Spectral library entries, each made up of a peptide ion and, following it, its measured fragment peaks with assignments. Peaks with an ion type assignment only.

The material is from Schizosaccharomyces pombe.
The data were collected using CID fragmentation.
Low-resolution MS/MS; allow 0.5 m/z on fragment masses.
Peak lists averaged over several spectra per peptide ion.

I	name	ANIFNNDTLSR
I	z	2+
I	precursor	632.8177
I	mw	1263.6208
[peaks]
[186.20, 9] = b2, [299.10, 12] = b3, [375.30, 10] = y3, [418.10, 7] = a4, [446.20, 9] = b4, [476.30, 19] = y4
[540.30, 37] = y9 2+, [560.30, 14] = b5, [591.30, 22] = y5, [592.40, 8] = y5 isotope, [597.30, 41] = y10 2+, [624.00, 99] = precursor-H2O 2+
[705.40, 28] = y6, [819.40, 77] = y7, [820.40, 12] = y7 isotope, [873.50, 6] = b8-NH3, [966.40, 100] = y8, [967.50, 30] = y8 isotope
[986.50, 11] = b9-NH3, [1079.70, 15] = y9
END
Match confidence: 99%

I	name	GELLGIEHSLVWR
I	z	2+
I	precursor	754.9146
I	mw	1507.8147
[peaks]
[300.10, 7] = b3, [361.30, 18] = y2, [460.30, 17] = y3, [470.20, 8] = b5, [548.70, 31] = y9 2+, [565.20, 10] = b6-H2O
[605.50, 52] = y10 2+, [660.50, 32] = y5, [661.80, 71] = y11 2+, [684.30, 10] = a7, [712.30, 9] = b7, [745.70, 26] = precursor-H2O 2+
[797.40, 49] = y6, [849.30, 35] = b8, [926.40, 73] = y7, [936.40, 20] = b9, [1039.50, 31] = y8, [1049.40, 11] = b10
[1096.40, 100] = y9, [1148.40, 37] = b11, [1209.60, 15] = y10, [1334.70, 9] = b12
END
Match confidence: 99%

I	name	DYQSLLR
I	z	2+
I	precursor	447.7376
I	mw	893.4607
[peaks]
[175.20, 8] = y1, [251.10, 38] = a2, [279.10, 21] = b2, [288.20, 19] = y2, [389.10, 11] = b3-H2O, [401.40, 11] = y3
[407.20, 14] = b3, [438.60, 100] = precursor-H2O 2+, [488.40, 56] = y4, [589.30, 9] = b5-H2O, [607.30, 10] = b5, [616.40, 79] = y5
[617.40, 4] = y5 isotope, [720.40, 10] = b6
END
Match confidence: 99%

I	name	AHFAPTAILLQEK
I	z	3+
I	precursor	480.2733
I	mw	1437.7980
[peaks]
[315.70, 15] = y5 2+, [372.30, 10] = y6 2+, [386.30, 8] = y3-H2O, [396.20, 18] = b8-H2O 2+, [404.20, 26] = y3, [405.40, 60] = b8 2+
[461.80, 100] = b9 2+, [517.30, 88] = y4, [582.60, 13] = b11 2+, [613.40, 23] = y5-NH3, [630.40, 58] = y5, [631.50, 8] = y5 isotope
[678.40, 8] = b7-H2O, [696.40, 32] = b7, [743.60, 14] = y6, [791.50, 7] = b8-H2O, [809.50, 33] = b8, [810.60, 8] = b8 isotope
END
Match confidence: 99%